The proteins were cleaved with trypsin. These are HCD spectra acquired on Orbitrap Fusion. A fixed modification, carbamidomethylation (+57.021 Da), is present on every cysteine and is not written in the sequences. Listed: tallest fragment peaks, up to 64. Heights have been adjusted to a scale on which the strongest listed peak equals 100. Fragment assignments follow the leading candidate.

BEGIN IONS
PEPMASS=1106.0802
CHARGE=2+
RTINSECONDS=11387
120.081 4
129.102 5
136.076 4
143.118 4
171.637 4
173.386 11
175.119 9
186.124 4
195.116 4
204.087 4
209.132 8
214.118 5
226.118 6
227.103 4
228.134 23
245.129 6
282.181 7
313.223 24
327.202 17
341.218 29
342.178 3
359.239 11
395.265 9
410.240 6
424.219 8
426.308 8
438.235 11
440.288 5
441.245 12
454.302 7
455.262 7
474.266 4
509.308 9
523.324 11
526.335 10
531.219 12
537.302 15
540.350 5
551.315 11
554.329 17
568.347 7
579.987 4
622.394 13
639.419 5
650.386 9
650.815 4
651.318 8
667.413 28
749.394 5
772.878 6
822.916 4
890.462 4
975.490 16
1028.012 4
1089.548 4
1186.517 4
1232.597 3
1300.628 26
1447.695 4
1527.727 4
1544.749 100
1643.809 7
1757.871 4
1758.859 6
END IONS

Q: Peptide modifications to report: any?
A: None to report.

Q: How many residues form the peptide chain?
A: It contains 20 residues.

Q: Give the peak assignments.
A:
120.081: immonium F
143.118: a_2
175.119: y_1
186.124: int NV-CO
214.118: int NV
227.103: int PE
228.134: b_3
245.129: int PF
313.223: a_4
327.202: int INV
341.218: b_4
359.239: y_3
426.308: a_5
440.288: int IINV
454.302: b_5
474.266: y_4
540.350: a_6
551.315: b_6-NH3
568.347: b_6
639.419: a_7
650.386: b_7-NH3
650.815: y_11^2+
667.413: b_7
749.394: y_6
772.878: y_13^2+
975.490: y_8
1300.628: y_11
1447.695: y_12
1527.727: y_13-NH3
1544.749: y_13
1643.809: y_14
1757.871: y_15

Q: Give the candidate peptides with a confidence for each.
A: LGGIINVPFPNNPEFQDLAR
P(correct): 99%

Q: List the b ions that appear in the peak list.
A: b3, b4, b5, b6 and b7.

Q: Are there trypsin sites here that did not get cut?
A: No missed sites.

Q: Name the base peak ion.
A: Ion y_13 is the peak at m/z 1544.749: the last 13 residues (PFPNNPEFQDLAR), charge 1+.

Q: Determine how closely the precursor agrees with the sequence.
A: The theoretical m/z is 1106.0815, which gives an error of -1.2 ppm.